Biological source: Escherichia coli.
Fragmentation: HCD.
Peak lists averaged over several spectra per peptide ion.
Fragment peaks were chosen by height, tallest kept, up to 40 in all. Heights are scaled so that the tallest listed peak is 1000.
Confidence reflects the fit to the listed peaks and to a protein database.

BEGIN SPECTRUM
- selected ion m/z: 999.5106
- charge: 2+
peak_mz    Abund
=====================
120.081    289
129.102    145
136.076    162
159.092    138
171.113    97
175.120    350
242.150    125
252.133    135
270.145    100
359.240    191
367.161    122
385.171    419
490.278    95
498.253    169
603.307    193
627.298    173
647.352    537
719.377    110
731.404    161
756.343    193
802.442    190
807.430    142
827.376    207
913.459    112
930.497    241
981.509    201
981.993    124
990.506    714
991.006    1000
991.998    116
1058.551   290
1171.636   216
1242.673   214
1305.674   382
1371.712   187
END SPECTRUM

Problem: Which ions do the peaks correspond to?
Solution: y1 175.120, y3 359.240, y5 603.307, y6 731.404, y7 802.442, y8 930.497, y9 1058.551, y10 1171.636, y11 1242.673, y12 1371.712, y14^2 807.430, b2 270.145, b3 385.171, b4 498.253, b5 627.298, b6 756.343, b7 827.376, y8-17 913.459, b2-18 252.133, b3-18 367.161, a2 242.150, prec-18^2 990.506, prec-17^2 991.006

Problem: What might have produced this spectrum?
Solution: [Acetyl]-LNDLEEALQQAKEDLAR
Posterior probability: 0.99
Could also be: n/a

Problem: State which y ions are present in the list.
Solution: y1, y3, y5, y6, y7, y8, y9, y10, y11, y12 and y14.

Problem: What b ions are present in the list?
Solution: b2, b3, b4, b5, b6 and b7.

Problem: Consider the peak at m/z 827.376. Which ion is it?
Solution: m/z 827.376, ion b7, the first 7 residues (LNDLEEA), charge 1+.

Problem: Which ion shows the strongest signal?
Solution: m/z: 991.006 | Ion: prec-17^2 | Description: the whole peptide after loss of ammonia